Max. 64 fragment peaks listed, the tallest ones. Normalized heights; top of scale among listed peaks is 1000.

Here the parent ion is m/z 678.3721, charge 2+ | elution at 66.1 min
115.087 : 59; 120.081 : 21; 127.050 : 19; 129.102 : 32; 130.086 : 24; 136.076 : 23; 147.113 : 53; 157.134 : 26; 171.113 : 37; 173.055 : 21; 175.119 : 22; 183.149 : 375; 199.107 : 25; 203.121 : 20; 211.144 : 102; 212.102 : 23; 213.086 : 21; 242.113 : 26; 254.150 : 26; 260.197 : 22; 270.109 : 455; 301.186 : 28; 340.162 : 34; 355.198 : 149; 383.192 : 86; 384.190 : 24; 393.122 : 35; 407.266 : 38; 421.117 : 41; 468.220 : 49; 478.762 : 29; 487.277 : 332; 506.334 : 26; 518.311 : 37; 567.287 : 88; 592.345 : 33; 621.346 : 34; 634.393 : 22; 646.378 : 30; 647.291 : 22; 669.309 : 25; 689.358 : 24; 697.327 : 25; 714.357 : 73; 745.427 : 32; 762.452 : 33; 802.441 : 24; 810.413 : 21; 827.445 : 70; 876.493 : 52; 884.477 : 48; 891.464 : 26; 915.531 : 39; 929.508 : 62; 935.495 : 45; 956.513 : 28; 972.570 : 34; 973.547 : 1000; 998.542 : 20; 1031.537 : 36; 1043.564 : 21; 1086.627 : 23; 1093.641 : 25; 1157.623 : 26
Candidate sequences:
#1 GDPIPNQQVFIK: very strong
PTMs: none
Formula: C62H98N16O18
Monoisotopic mass: 1354.7245 Da
Explained intensity: 75%
Protein: C3 and PZP-like, alpha-2-macroglobulin domain containing 8 (Mug6, A0A8I6AG69)
Position in protein: 367-378
Species: Rattus norvegicus
Measured neutral mass: 1354.730 Da
Peak identities:
y(8)	973.547
b(3)	270.109
int PI-CO	183.149
y(8)^2	487.277
a(4)	355.198
int PI	211.144
int PNQQV	567.287
b(4)	383.192
int PNQQVF	714.357
y(1)	147.113
y(7)	876.493
int PNQQ	468.220
y(3)	407.266
int PNQ	340.162
y(6)	762.452
y(10)^2	592.345
y(6)-NH3	745.427
y(1)-H2O	129.102
y(8)-NH3^2	478.762
y(8)-NH3	956.513
y(4)	506.334
a(3)	242.113
y(1)-NH3	130.086
y(9)	1086.627
int PN	212.102
y(5)	634.393
y(2)	260.197
imm F	120.081
int DP	213.086
b(2)	173.055

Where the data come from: Species of origin: Rattus norvegicus. Experimental condition: strain: BXH6 recombinant inbred; material: liver; genotype: Tuft1 nonsense mutant. Proteins were subjected to digestion with trypsin. The fragmentation method was HCD, and the measurements were made on Orbitrap Exploris 480.